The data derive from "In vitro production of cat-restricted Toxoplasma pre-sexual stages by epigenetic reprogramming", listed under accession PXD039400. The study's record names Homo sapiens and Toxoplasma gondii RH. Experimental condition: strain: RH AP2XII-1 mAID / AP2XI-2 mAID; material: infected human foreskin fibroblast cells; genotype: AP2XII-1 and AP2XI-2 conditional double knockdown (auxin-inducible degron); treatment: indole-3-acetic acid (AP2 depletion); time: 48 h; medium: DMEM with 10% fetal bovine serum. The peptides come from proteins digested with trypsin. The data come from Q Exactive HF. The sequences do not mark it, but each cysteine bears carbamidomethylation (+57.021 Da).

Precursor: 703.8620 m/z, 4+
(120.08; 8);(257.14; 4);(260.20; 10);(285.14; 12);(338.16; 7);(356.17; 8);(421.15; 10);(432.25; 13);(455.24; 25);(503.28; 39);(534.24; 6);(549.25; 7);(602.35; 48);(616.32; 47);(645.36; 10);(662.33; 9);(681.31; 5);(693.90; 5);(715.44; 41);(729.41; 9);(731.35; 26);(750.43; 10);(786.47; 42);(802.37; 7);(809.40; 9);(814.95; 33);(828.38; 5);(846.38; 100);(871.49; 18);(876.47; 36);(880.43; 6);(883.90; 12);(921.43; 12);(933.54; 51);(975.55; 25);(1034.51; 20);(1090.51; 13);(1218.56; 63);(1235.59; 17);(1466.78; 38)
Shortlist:
* HFAVFEDPFQKPCYLFALVAGDLK (confidence 99%)
Mods: only the fixed ones | Monoisotopic mass: 2811.4094 Da | Precursor error: +3.4 ppm | Backbone bonds with an ion: 17 of 23 | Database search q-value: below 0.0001 | Precursor neutral mass: 2811.419 Da
Interpreted peaks:
- imm F, 120.08
- a2, 257.14
- y2, 260.20
- b2, 285.14
- b3-H2O, 338.16
- b3, 356.17
- int. PCY, 421.15
- y4, 432.25
- b4, 455.24
- y5, 503.28
- int. PCYL, 534.24
- int. KPCY, 549.25
- y6, 602.35
- int. PCYLF, 681.31
- y7, 715.44
- b6, 731.35
- y8, 786.47
- b13++, 802.37
- b7-H2O, 828.38
- b7, 846.38
- b14++, 883.90
- y9, 933.54
- b9, 1090.51
- b10, 1218.56
- y13, 1466.78